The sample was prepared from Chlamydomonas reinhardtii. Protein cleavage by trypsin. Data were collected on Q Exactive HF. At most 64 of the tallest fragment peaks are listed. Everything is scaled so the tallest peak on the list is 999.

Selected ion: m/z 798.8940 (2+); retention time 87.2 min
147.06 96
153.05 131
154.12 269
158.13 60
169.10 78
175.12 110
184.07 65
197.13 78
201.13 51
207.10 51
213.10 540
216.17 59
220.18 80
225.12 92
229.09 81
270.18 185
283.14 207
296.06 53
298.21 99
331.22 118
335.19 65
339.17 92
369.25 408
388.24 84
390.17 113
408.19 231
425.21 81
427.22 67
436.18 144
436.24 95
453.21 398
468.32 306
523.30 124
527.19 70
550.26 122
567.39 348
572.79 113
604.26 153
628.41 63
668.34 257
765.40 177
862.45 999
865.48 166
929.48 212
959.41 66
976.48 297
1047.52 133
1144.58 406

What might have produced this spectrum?
[Gln->pyro-Glu]-QLNNPANPSLETSTK 0.99

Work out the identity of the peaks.
y3 +STK 335.19, y4 +T 436.24, y7 +SLE 765.40, y8 +P 862.45, y9 +N 976.48, y10 +A 1047.52, y11 +P 1144.58, y11²⁺ 572.79, b2 +[Gln->pyro-Glu]-QL 225.12, b3 +N 339.17, b4 +N 453.21, b5 +P 550.26, b4-NH3 436.18, b6-NH3 604.26, a2 197.13, a4 425.21, int(PA) 169.10, int(NN) 229.09, int(NPA) 283.14, int(PSLE) 427.22

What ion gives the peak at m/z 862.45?
Assignment for m/z 862.45: y8, i.e. the last 8 residues (PSLETSTK), charge 1+.

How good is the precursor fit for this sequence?
Theoretical m/z 798.8968; mass error -3.5 ppm.